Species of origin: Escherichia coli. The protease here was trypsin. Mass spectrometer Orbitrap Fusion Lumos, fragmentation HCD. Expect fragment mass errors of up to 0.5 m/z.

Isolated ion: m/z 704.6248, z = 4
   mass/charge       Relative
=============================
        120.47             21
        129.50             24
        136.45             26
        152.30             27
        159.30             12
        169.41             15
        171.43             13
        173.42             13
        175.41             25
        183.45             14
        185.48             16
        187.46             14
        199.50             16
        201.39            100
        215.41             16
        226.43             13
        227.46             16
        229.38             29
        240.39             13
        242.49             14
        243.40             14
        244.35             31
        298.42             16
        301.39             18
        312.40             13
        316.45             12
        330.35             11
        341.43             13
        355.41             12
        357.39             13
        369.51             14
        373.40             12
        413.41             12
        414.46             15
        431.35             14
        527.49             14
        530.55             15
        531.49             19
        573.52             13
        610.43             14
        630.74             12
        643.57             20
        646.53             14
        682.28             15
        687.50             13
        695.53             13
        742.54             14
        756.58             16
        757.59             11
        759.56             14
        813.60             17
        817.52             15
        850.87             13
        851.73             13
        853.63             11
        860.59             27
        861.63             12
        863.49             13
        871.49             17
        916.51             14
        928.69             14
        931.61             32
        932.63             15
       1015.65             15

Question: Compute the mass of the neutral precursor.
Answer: The value is 2814.470 Da, the product of (m/z − 1.00728) and 4.

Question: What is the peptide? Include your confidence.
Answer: DLSAQDKLVQQDLTDTLATLDKIDR (confidence 99%)

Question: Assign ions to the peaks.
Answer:
a2	201.39
y8	931.61
b2	229.38
y7	860.59
y1	175.41
y4	531.49
b8	871.49
y8 13C	932.63
y5	646.53
y6	759.56
y6-NH3	742.54
y10 2+ or y15 3+	573.52
y7 13C	861.63
b8-H2O	853.63